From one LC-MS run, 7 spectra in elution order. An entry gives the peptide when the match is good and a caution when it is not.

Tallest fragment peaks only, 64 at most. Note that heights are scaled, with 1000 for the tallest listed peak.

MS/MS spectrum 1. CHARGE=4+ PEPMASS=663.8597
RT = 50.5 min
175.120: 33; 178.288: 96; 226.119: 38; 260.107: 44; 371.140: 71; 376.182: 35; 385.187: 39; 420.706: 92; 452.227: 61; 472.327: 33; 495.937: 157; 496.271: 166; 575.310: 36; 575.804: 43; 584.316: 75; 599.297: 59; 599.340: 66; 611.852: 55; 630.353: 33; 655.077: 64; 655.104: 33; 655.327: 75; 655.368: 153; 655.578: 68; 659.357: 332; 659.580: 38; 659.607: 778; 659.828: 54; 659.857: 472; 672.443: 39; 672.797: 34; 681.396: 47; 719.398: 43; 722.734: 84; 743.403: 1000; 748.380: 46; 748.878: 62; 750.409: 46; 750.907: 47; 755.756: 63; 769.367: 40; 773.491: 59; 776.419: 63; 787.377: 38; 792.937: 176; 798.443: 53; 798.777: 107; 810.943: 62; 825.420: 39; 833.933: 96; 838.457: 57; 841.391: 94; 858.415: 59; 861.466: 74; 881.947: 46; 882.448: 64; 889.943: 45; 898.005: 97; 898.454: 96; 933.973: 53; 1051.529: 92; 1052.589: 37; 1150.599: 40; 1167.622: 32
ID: unknown

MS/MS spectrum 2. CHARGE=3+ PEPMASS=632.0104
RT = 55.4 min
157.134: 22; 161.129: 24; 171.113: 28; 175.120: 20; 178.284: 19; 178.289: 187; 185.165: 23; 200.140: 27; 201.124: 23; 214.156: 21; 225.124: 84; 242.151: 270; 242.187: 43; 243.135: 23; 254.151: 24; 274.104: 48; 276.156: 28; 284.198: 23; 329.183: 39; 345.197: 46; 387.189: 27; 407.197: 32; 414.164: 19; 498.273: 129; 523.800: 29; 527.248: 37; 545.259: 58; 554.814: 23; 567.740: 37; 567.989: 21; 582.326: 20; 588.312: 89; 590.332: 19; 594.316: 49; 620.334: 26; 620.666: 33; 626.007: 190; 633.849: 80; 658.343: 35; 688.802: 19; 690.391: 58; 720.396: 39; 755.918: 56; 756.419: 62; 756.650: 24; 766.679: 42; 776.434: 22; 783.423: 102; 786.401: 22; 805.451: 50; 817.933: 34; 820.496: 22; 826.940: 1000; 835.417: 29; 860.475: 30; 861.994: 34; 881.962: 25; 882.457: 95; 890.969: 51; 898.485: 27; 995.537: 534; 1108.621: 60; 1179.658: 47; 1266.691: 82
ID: no reliable match

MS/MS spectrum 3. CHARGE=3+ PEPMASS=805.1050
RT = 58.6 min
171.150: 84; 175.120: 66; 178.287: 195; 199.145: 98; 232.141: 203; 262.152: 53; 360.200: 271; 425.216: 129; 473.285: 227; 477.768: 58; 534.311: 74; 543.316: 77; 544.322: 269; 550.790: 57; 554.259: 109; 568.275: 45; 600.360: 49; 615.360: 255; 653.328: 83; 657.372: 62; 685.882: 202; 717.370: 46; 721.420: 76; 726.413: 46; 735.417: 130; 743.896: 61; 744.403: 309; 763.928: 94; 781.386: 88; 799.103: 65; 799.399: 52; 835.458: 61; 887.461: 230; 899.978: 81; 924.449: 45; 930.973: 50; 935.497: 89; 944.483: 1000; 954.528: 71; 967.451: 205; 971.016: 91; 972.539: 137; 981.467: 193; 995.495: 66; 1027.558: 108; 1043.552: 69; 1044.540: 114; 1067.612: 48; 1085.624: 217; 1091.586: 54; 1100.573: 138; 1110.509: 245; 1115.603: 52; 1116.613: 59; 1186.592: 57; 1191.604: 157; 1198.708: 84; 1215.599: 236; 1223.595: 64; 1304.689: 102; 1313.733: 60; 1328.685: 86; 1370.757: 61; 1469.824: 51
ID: VVINKDTTTIIDGVGE(me)EAAIQGR [90%]
Formula: C103H177N29O37
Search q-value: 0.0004
From protein: Chaperonin GroEL (groEL, P0A6F7)
Taxon: Escherichia coli
Order not fixed by the main ion series: I3-T9
Marked peaks: y1 175.12 | y2 232.14 | y3 360.20 | y4 473.29 | y5 544.32 | y6 615.36 | y7 744.40 | y8 887.46 | y9 944.48 | y10 1043.55 | y11 1100.57 | y11²⁺ 550.79 | y12 1215.60 | y13 1328.69 | b2 199.15 | b9 972.54 | b10 1085.62 | b10²⁺ 543.32 | b11 1198.71 | b12 1313.73 | b12²⁺ 657.37 | b13 1370.76 | b13²⁺ 685.88 | b14 1469.82 | b14²⁺ 735.42 | b15²⁺ 763.93 | b16²⁺ 835.46 | b17²⁺ 899.98 | b18²⁺ 935.50 | b19²⁺ 971.02 | b20²⁺ 1027.56 | b21²⁺ 1091.59 | b9-H2O 954.53 | b9-H2O²⁺ 477.77 | b10-H2O 1067.61 | b10-H2O²⁺ 534.31 | b14-H2O²⁺ 726.41 | a2 171.15 | precursor-H2O³⁺ 799.10

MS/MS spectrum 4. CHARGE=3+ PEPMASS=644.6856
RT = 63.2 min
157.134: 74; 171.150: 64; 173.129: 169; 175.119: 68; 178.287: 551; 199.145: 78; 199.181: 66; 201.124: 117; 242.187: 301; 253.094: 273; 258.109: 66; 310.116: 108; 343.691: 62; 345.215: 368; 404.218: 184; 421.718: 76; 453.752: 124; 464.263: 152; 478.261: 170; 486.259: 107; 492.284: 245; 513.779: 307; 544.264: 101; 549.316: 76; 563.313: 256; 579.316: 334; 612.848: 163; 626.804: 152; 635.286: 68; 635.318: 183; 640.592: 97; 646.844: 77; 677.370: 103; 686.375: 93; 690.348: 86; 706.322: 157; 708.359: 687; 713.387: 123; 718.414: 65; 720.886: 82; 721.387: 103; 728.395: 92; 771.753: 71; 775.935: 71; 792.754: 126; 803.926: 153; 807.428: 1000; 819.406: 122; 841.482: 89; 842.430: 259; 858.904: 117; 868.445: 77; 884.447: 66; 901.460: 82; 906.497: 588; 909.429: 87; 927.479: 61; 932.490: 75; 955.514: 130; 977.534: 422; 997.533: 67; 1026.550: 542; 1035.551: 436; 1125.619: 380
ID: VK(me)DDLQELAVVESFPTK [60%] / VKD(me)DLQELAVVESFPTK [10%] / VKDD(me)LQELAVVESFPTK [10%]
Same sequence; the site is what is uncertain.
From protein: Translation initiation factor IF-3 (infC, P0A709)
Taxon: Escherichia coli
Marked peaks under the best match: y3 345.22 | y4 492.28 | y5 579.32 | y6 708.36 | y7 807.43 | y7²⁺ 404.22 | y8 906.50 | y8²⁺ 453.75 | y9 977.53 | b2 242.19 | b6 713.39 | b7 842.43 | b7²⁺ 421.72 | b8 955.51 | b8²⁺ 478.26 | b9 1026.55 | b9²⁺ 513.78 | b10 1125.62 | b10²⁺ 563.31 | b11²⁺ 612.85 | b12²⁺ 677.37 | b13²⁺ 720.89 | y6-H2O 690.35 | int(VV-CO) 171.15 | int(VV) 199.15 | int(QE) 258.11 | int(K(me)DDL) 486.26 | b13²⁺ iso1 721.39

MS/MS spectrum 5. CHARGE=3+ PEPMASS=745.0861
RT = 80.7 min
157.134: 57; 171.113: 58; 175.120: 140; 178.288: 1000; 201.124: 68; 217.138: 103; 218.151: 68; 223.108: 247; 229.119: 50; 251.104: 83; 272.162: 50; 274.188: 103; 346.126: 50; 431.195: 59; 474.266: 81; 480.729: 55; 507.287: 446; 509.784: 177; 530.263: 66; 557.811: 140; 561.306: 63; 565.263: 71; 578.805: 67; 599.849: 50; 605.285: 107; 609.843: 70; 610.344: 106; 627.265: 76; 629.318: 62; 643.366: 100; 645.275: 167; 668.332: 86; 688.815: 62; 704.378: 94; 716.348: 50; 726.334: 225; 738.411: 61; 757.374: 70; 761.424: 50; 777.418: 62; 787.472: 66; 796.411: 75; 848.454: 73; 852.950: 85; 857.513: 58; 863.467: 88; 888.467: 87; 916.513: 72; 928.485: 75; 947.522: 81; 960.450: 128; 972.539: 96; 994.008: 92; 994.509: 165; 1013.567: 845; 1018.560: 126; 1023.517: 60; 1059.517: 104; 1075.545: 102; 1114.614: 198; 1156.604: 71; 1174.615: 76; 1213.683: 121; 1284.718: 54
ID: SYSNILVAVAVTPESQQLLAK with an M+2 precursor [99%]
Formula: C100H167N25O32
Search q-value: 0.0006
From protein: Universal stress protein C (uspC, Q8X560)
Taxon: Escherichia coli
Order not fixed by the main ion series: S1-Y2, S3-I5, L6-V7, S15-L19, A20-K21
Marked peaks: y2 218.15 | y7 787.47 | y8 916.51 | y9 1013.57 | y9²⁺ 507.29 | y10 1114.61 | y10²⁺ 557.81 | y11 1213.68 | y12 1284.72 | b2 251.10 | b5 565.26 | b7 777.42 | b8 848.45 | b9 947.52 | b10 1018.56 | y2-NH3 201.12 | a2 223.11 | precursor-H2O³⁺ 738.41 | int(AVT) 272.16

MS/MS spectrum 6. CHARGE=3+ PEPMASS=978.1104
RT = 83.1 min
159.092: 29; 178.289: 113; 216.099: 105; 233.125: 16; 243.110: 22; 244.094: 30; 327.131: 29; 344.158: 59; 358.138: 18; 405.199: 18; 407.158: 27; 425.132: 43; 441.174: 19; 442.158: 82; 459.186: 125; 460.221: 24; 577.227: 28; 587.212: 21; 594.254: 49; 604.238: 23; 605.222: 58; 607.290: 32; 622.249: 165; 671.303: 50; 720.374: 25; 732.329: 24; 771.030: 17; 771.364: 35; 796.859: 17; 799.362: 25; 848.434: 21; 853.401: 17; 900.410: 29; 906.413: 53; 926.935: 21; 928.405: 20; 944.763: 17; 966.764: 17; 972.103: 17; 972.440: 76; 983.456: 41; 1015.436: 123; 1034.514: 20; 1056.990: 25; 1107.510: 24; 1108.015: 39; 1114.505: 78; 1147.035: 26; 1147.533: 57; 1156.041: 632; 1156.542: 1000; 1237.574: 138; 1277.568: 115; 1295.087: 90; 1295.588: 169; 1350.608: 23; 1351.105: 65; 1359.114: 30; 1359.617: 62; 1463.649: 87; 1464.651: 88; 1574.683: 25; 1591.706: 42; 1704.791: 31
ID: TNQDYPTFNFLQWYVSEQHEEEK [99%]
Formula: C133H182N32O44
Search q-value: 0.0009
From protein: Bacterial non-heme ferritin (ftnA, P0A9A0)
Taxon: Escherichia coli
Order not fixed by the main ion series: T1-N2, N9-F10, H19-E20, E21-K23
Marked peaks: y3 405.20 | y5 671.30 | y6 799.36 | y7 928.41 | y8 1015.44 | y9 1114.51 | y10 1277.57 | y11 1463.65 | y11²⁺ 732.33 | y12 1591.71 | y13 1704.79 | y15²⁺ 983.46 | y16²⁺ 1056.99 | y17²⁺ 1107.51 | y18²⁺ 1156.04 | y19²⁺ 1237.57 | y20²⁺ 1295.09 | y21²⁺ 1359.11 | y21³⁺ 906.41 | b2 216.10 | b3 344.16 | b4 459.19 | b5 622.25 | y12-NH3 1574.68 | y18-H2O²⁺ 1147.04 | y18-NH3²⁺ 1147.53 | y21-NH3²⁺ 1350.61 | b3-NH3 327.13 | b4-H2O 441.17 | b4-NH3 442.16 | b5-H2O 604.24 | b5-NH3 605.22 | a5 594.25 | precursor-H2O³⁺ 972.10 | precursor-NH3³⁺ 972.44 | int(NQ) 243.11 | int(QD) 244.09 | int(NQD) 358.14 | int(QDY) 407.16 | int(PTFN) 460.22 | int(PTFNF) 607.29 | int(PTFNFL) 720.37 | Imm-W 159.09 | y17²⁺ iso1 1108.02 | y18²⁺ iso1 1156.54 | y20²⁺ iso1 1295.59 | y21-NH3²⁺ iso1 1351.11 | y21²⁺ iso1 1359.62 | y11 iso1 1464.65

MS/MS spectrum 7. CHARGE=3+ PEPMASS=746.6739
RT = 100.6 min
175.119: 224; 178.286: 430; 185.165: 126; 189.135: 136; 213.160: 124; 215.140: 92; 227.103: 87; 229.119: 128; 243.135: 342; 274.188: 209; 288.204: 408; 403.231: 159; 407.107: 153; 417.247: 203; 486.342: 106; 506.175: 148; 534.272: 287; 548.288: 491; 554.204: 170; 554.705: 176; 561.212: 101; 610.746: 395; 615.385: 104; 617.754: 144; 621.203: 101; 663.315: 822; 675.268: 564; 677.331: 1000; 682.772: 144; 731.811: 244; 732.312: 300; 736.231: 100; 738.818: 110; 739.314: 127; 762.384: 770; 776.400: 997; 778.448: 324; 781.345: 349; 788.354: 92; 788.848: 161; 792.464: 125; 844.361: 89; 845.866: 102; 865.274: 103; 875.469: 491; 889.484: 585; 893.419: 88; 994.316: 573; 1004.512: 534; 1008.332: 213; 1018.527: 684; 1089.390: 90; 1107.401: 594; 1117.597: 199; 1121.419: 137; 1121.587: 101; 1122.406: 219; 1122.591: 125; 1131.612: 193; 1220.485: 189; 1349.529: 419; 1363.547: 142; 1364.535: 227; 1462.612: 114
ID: C(cam)DMVDDEELLELVEME(me)VR [60%] / C(cam)DMVDDEELLELVE(me)MEVR [20%]
Same sequence; the site is what is uncertain.
From protein: Elongation factor Tu (tufA, P0A6N3)
Taxon: Escherichia coli
Marked peaks under the best match: y1 175.12 | y2 274.19 | y3 417.25 | y4 548.29 | y5 677.33 | y6 776.40 | y7 889.48 | y8 1018.53 | y9 1131.61 | b3 407.11 | b4 506.18 | b5 621.20 | b6 736.23 | b7 865.27 | b8 994.32 | b9 1107.40 | b10 1220.49 | b11 1349.53 | b12 1462.61 | b9-H2O 1089.39 | int(LV-CO) 185.17 | int(LV) 213.16 | int(EL-CO) 215.14 | int(VE) 229.12 | int(EL) 243.14

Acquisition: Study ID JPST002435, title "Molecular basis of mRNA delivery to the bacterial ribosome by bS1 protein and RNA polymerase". Organism(s): Escherichia coli. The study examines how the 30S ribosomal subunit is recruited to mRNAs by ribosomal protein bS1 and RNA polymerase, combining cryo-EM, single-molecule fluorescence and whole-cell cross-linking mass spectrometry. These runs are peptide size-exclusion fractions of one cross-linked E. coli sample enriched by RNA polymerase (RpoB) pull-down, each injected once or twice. Proteins were digested with trypsin. Measured on Orbitrap Fusion Lumos (HCD).